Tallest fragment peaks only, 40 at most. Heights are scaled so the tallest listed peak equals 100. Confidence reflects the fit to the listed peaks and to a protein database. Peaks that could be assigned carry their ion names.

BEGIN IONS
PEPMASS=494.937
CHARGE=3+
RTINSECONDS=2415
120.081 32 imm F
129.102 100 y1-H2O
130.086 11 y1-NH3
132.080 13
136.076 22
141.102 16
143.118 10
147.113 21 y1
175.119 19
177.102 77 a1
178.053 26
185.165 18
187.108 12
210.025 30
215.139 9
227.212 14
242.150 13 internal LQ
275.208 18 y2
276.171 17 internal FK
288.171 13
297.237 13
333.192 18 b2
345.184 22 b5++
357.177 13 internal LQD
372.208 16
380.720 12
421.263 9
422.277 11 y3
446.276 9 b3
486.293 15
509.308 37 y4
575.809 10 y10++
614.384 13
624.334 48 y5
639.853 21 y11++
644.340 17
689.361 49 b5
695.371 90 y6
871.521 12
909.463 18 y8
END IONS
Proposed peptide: (+57.02)-FKLQDVADSFKK - 85%
Source protein: E3 SUMO-protein ligase RanBP2 (Ranbp2, Q9ERU9) | Species: Mus musculus | Residues the ladder does not order: none

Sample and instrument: Organism: Mus musculus. Sample details: material: keratinocytes; genotype: Cre-inducible TurboID-MAP3K1 transgenic. Digested with trypsin. The measurements used Orbitrap Eclipse as the mass spectrometer and HCD for fragmentation.